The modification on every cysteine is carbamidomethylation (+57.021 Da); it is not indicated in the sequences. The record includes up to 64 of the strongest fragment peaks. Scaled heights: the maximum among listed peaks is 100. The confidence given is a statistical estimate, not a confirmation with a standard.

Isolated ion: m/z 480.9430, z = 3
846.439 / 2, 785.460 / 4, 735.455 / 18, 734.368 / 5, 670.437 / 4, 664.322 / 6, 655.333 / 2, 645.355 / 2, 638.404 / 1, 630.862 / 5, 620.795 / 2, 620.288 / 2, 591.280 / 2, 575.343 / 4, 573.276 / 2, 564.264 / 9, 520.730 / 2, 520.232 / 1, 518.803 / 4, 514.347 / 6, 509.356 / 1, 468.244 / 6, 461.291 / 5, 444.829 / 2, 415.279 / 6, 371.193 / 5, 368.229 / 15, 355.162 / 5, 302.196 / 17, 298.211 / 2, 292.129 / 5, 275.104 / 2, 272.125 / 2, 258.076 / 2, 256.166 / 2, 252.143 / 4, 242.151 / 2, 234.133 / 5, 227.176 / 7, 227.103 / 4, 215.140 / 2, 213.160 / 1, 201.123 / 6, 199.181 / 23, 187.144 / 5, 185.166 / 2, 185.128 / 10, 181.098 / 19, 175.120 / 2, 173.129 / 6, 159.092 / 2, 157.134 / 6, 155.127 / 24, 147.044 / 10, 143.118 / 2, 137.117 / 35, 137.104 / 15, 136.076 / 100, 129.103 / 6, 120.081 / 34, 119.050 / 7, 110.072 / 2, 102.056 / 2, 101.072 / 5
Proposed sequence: YQLDK(+8.01)DGVVLFK(+8.01), 0.99
Calculated monoisotopic mass: 1439.7995 Da; Matched intensity: 55%; Measured neutral mass: 1439.807 Da
Labelled peaks:
846.439 / 2 [?], 785.460 / 4 [y7+], 735.455 / 18 [?], 734.368 / 5 [?], 670.437 / 4 [y6+], 664.322 / 6 [?], 655.333 / 2 [?], 645.355 / 2 [?], 638.404 / 1 [?], 630.862 / 5 [y11-NH3++], 620.795 / 2 [?], 620.288 / 2 [?], 591.280 / 2 [?], 575.343 / 4 [y10++], 573.276 / 2 [?], 564.264 / 9 [?], 520.730 / 2 [?], 520.232 / 1 [?], 518.803 / 4 [y9++], 514.347 / 6 [y4+], 509.356 / 1 [?], 468.244 / 6 [?], 461.291 / 5 [y8++], 444.829 / 2 [?], 415.279 / 6 [y3+], 371.193 / 5 [int DGVV], 368.229 / 15 [?], 355.162 / 5 [?], 302.196 / 17 [y2+], 298.211 / 2 [?], 292.129 / 5 [b2+], 275.104 / 2 [b2-NH3+], 272.125 / 2 [int DGV], 258.076 / 2 [?], 256.166 / 2 [int GVV], 252.143 / 4 [int DK(+8.01)], 242.151 / 2 [int QL], 234.133 / 5 [?], 227.176 / 7 [?], 227.103 / 4 [?], 215.140 / 2 [?], 213.160 / 1 [int VL], 201.123 / 6 [?], 199.181 / 23 [?], 187.144 / 5 [?], 185.166 / 2 [int VL-CO], 185.128 / 10 [?], 181.098 / 19 [?], 175.120 / 2 [?], 173.129 / 6 [?], 159.092 / 2 [?], 157.134 / 6 [?], 155.127 / 24 [y1+], 147.044 / 10 [?], 143.118 / 2 [?], 137.117 / 35 [y1-H2O+], 137.104 / 15 [?], 136.076 / 100 [Imm-Y], 129.103 / 6 [?], 120.081 / 34 [Imm-F], 119.050 / 7 [?], 110.072 / 2 [?], 102.056 / 2 [?], 101.072 / 5 [Imm-Q]

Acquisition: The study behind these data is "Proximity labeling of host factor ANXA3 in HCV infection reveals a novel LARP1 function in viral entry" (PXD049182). Experimental condition: organism: Homo sapiens; hepatitis C virus; strain: Huh7.5; material: cell lysate streptavidin pull-down; extract: biotinylated proteins, streptavidin enrichment, in-gel trypsin digest. Proteins were proteolysed with trypsin. Setup: Q Exactive, HCD.